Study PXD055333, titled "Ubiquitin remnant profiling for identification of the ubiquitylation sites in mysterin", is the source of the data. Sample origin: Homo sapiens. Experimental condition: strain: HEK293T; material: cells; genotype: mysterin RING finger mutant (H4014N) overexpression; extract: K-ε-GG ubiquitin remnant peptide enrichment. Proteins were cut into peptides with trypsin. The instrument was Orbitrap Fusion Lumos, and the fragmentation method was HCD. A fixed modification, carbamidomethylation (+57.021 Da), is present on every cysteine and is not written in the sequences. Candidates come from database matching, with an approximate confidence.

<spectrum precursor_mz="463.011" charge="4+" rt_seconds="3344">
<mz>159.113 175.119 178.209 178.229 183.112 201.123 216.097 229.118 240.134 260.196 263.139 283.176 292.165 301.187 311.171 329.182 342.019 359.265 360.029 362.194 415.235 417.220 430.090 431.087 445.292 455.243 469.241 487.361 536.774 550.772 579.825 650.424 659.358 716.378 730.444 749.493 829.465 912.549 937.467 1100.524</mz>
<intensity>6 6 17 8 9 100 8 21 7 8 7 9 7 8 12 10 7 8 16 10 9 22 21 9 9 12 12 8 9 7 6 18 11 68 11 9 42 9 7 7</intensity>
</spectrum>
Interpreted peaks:
y2 +LK: 260.196
y3 +V: 359.265
y4 +K: 487.361
y5 +Y: 650.424
y6 +V: 749.493
y7 +Y: 912.549
b8: 937.467
b8++: 469.241
b9++ +Y: 550.772
Candidates:
  SRKESYSVYVYKVLK	90%
Cleavages seen: 6 of 14
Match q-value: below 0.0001
Observed mass: 1848.015 Da
Order not shown by the fragments: S1-V8, L14-K15